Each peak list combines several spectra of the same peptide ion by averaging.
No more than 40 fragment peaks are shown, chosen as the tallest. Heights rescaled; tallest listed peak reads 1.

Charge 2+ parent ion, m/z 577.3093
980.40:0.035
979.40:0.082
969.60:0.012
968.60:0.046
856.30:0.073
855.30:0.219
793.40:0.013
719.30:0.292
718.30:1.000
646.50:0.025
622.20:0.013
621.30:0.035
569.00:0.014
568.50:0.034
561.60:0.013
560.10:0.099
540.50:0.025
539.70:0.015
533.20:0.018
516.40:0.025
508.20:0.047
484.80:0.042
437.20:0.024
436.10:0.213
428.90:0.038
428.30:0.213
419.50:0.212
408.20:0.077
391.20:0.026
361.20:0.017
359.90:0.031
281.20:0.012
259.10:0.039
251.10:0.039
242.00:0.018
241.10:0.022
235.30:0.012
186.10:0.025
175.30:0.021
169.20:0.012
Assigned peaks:
y1: 175.30
b2: 186.10
y6++: 359.90
y3: 361.20
a4: 408.20
y7-H2O++ or b4-NH3: 419.50
y7++: 428.30
b4: 436.10
b4 13C: 437.20
y8++: 484.80
y4: 508.20
b5-NH3: 516.40
b5: 533.20
prec-H2O++: 568.50
y5: 621.30
y5 13C: 622.20
b6: 646.50
y6: 718.30
y6 13C: 719.30
b7: 793.40
y7: 855.30
y7 13C: 856.30
y8: 968.60
y8 13C: 969.60
b9: 979.40
b9 13C: 980.40
Suggested sequence: GQIHPIFADR (prob. 99%)
Modified residues: none; Elemental formula: C52H80N16O14; Intensity explained: 88%; Source protein: 4-aminobutyrate aminotransferase GabT (gabT, P22256); Position in protein: 20-29

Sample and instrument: Sample organism: Escherichia coli. Peptide fragmentation: CID. The fragment scans are low resolution (about ±0.5 m/z).